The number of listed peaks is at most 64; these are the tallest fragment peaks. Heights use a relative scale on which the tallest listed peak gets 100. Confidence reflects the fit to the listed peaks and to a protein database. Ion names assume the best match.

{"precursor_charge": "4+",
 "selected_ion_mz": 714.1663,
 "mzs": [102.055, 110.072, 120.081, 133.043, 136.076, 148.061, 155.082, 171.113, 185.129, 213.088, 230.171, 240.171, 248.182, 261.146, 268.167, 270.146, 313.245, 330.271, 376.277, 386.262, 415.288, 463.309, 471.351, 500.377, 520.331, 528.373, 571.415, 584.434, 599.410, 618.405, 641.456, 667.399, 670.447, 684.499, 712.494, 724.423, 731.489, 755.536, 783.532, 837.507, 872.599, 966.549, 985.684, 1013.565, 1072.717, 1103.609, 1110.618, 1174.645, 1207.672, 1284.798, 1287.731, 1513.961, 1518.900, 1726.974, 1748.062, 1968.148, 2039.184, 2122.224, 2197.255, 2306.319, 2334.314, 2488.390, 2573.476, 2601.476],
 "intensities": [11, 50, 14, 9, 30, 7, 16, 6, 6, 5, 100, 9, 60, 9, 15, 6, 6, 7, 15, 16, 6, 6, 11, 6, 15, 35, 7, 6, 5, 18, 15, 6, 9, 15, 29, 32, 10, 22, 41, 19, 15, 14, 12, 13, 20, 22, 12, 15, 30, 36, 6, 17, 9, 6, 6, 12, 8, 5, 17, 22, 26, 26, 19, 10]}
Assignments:
376.277,y1 +K[+229.1629]
463.309,y2 +S
520.331,y3 +G
667.399,y4 +F
724.423,y5 +G
837.507,y6 +I
966.549,y7 +E
1103.609,y8 +H
1174.645,y9 +A
1287.731,y10 +L
1726.974,y15
415.288,b2 +K[+229.1629]G
528.373,b3 +L
641.456,b4 +I
712.494,b5 +A
783.532,b6 +A
2334.314,b21
330.271,a1
500.377,a3
684.499,a5
755.536,a6
2306.319,a21
270.146,PTA internal
102.055,immonium E
110.072,immonium H
120.081,immonium F
133.043,immonium C(cam)
230.171,intact tag
Proposed peptides:
  K[+229.1629]GLIAAIC[+57.0215]AGPTALLAHEIGFGSK[+229.1629] [0.75]
  [+229.1629]-KGLIAAIC[+57.0215]AGPTALLAHEIGFGSK[+229.1629] [0.20]
From protein: Parkinson disease protein 7 (PARK7, Q99497)
Position in protein: 99-122
Taxon: Homo sapiens

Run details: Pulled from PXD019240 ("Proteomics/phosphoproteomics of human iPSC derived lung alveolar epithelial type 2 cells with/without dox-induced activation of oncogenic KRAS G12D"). The sample comes from Homo sapiens. Sample details: strain: iPSC line with NKX2-1 GFP and SFTPC tdTomato reporters; material: iPSC-derived alveolar epithelial type 2 cells; genotype: doxycycline-inducible KRAS G12D in AAVS1; extract: whole proteome; tmt mix: doxycycline vs vehicle. Proteins were digested with trypsin. Tandem mass spectra were obtained on Q Exactive HF-X. Processing: isotope clusters collapsed and converted to charge 1; other peaks left as measured.